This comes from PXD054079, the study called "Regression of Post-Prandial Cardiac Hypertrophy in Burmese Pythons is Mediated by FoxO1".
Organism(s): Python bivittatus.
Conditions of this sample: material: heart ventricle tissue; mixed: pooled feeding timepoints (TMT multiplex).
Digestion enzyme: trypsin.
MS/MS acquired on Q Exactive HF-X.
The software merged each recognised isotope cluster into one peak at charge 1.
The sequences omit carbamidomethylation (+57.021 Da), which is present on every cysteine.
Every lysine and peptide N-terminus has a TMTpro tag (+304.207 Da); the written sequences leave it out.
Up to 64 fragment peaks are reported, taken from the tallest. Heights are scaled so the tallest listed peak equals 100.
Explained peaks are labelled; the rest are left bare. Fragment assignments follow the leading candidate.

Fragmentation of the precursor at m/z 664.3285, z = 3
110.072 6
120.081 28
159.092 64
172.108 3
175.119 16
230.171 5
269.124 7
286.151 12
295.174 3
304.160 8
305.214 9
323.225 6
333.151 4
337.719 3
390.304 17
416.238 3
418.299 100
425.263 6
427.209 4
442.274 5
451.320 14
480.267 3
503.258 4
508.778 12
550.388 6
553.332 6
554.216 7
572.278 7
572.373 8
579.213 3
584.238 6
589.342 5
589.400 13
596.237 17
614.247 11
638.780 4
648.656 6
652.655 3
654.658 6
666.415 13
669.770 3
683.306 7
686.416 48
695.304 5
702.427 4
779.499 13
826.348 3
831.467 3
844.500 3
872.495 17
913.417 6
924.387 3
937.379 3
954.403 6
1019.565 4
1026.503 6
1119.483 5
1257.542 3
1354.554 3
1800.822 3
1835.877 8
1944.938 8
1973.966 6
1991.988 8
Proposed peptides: none found
Measured neutral mass: 1989.964 Da